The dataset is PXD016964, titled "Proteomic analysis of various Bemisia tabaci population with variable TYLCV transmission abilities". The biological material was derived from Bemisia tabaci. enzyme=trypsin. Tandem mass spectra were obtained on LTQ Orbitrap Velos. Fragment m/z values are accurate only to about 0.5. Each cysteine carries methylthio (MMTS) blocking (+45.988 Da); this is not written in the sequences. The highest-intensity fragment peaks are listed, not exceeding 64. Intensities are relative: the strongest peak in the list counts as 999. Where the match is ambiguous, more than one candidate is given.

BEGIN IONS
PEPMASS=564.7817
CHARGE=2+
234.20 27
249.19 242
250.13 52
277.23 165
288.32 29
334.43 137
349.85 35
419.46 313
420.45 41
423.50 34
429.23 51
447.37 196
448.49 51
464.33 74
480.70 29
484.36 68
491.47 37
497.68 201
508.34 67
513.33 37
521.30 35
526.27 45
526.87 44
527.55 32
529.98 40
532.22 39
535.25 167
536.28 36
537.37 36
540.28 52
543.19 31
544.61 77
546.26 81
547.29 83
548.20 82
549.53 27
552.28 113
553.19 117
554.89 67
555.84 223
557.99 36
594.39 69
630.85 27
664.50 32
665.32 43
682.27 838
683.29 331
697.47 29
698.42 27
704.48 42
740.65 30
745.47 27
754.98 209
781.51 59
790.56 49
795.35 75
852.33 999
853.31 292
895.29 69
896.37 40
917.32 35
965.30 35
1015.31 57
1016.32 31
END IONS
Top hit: LYGIFADDSK
ID confidence: very high
Other contenders: none found
Modifications: none
Elemental formula: C52H77N11O17
Error: -0.9 ppm
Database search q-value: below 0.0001
From protein: Chitin-binding type-2 domain-containing protein (BEMITA_LOCUS8947, A0A9P0AEP4)
Protein positions: 101-110
Stretches of unproven order: L1-Y2, S9-K10
Ion assignments: y_2 = 234.20, a_2 = 249.19, b_2 = 277.23, b_3 = 334.43, b_4-H2O = 429.23, b_4 = 447.37, b_4 iso1 = 448.49, y_4 = 464.33, y_5 = 535.25, y_5 iso1 = 536.28, parent-H2O++ = 555.84, b_5 = 594.39, y_6 = 682.27, y_6 iso1 = 683.29, y_7 = 795.35, y_8 = 852.33, y_8 iso1 = 853.31